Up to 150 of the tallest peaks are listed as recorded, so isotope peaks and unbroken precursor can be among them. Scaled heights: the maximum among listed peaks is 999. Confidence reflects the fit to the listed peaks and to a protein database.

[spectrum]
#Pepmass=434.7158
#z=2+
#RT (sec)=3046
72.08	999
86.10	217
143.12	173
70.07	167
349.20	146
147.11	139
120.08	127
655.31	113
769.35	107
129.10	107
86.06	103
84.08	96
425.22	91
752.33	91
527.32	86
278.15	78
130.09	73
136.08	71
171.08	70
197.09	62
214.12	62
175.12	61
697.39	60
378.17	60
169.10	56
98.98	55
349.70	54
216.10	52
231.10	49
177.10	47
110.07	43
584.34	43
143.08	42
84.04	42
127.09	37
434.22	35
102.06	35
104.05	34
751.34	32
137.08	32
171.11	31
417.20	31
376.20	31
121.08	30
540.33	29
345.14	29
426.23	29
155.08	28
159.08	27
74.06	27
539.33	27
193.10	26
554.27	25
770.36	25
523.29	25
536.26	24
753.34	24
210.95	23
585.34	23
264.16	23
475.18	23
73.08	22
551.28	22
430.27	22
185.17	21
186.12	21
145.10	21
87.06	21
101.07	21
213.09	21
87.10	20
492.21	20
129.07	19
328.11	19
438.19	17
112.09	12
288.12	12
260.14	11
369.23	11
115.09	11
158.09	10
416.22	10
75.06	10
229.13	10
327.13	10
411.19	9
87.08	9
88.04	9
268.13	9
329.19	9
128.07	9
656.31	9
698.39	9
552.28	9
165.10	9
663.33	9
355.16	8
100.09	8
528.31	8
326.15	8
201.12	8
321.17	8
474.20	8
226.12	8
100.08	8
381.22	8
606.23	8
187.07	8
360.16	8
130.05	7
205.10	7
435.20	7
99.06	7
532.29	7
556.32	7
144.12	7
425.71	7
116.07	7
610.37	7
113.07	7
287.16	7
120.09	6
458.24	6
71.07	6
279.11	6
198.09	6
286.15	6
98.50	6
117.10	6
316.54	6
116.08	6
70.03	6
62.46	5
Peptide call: VNTEFMK
Confidence: 99%
Competing matches: none
Mods: none
Monoisotopic mass: 867.4160 Da
Error: +1.2 ppm
Intensity explained: 53%
Order not fixed by the main ion series: none
Matched peaks: 72.08 immonium V; 73.08 immonium V M+1; 74.06 immonium T; 84.04 immonium E-18; 84.08 immonium K-17; 87.06 immonium N; 102.06 immonium E; 104.05 immonium M; 120.08 immonium F; 121.08 immonium F M+1; 129.10 y1-18; 130.09 y1-17; 147.11 y1; 186.12 a2; 197.09 b2-17; 198.09 NT-18 internal; 213.09 TE-18 internal; 214.12 b2; 216.10 NT internal; 231.10 TE internal; 260.14 y2-18; 278.15 y2; 279.11 FM internal; 327.13 NTE-18 internal; 345.14 NTE internal; 360.16 TEF-18 internal; 378.17 TEF internal; 425.22 y3; 425.71 p-18^2+; 426.23 y3 M+1; 492.21 NTEF internal; 536.26 y4-18; 554.27 y4; 655.31 y5; 751.34 y6-18; 752.33 y6-17; 753.34 y6-17 M+1; 769.35 y6; 770.36 y6 M+1

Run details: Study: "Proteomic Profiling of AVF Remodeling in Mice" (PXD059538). Sample organism: Mus musculus. Sample details: material: inferior vena cava tissue; time: postoperative day 7. Proteins were cut into peptides with trypsin. MS used: Q Exactive HF.